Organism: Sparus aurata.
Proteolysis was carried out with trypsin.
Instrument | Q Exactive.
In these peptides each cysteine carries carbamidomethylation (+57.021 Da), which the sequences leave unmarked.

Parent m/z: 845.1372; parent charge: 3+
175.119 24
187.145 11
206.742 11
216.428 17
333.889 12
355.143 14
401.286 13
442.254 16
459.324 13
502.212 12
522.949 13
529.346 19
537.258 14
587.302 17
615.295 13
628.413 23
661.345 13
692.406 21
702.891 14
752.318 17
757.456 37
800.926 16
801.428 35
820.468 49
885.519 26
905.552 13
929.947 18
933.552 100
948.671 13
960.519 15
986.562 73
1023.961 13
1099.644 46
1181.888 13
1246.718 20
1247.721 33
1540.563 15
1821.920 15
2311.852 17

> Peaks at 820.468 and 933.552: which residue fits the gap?
gap=113.084; residue=leucine or isoleucine (L/I); residue mass=113.084

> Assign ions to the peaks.
m/z 175.119: y1
m/z 355.143: int. PPC
m/z 401.286: y3
m/z 502.212: int. PPCF
m/z 529.346: y4
m/z 615.295: int. PPCFI
m/z 628.413: y5
m/z 757.456: y6
m/z 800.926: y13 2+
m/z 820.468: b8
m/z 885.519: y7
m/z 905.552: a9
m/z 933.552: b9
m/z 986.562: y8
m/z 1099.644: y9
m/z 1246.718: y10

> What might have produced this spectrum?
LQLGTHGLLPPCFITQEVQLLR
Estimated confidence: near certain
Next best: none in contention

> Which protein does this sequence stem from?
Malic enzyme (ME1, A0A671WGN2), residues 79 to 100.